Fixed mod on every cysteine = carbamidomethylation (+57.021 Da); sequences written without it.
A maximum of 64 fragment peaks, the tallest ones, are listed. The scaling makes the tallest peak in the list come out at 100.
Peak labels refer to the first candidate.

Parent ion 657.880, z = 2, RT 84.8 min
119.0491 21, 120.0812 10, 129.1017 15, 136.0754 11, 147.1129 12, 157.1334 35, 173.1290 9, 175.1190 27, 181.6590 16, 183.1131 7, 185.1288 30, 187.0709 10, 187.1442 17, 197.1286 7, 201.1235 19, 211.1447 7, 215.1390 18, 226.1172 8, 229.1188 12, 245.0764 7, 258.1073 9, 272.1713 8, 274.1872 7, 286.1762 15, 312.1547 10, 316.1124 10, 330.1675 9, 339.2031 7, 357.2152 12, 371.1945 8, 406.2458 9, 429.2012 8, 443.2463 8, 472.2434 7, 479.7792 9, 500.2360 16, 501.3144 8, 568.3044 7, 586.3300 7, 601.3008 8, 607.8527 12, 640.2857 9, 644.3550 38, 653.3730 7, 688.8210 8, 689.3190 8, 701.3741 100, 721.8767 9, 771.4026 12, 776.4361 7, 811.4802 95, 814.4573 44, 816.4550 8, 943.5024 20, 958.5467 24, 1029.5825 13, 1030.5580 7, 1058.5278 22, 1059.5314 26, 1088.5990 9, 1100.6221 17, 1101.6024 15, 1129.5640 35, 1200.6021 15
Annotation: 175.1190: y1 +R, 274.1872: y2 +V, 811.4802: y8, 406.2458: y8²⁺, 958.5467: y9 +F, 479.7792: y9²⁺, 1029.5825: y10 +A, 1100.6221: y11 +A, 215.1390: b2 +TL, 286.1762: b3 +A, 357.2152: b4 +A, 197.1286: b2-H2O, 339.2031: b4-H2O, 187.1442: a2, 120.0812: F immonium
Plausible peptides:
* TLAAFPVAAAQVR | 0.99
Modified residues: none | Molecular formula: C60H99N17O16 | Matched intensity: 28% | Species: Mycobacterium tuberculosis | Precursor neutral mass: 1313.745 Da | Stretches of unproven order: T1-L2, P6-Q11
Another precursor seems to contribute: LAADELGPSWVR, 2+, precursor 657.35. Ions: 185.1288: b2, 371.1945: b4, 500.2360: b5, 644.3550: y5, 701.3741: y6, 814.4573: y7, 943.5024: y8, 1058.5278: y9, 1129.5640: y10, 1200.6021: y11

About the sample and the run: The sample derives from Mycobacterium tuberculosis H37Rv. The protease used was trypsin. Instrument for these spectra: Orbitrap Eclipse.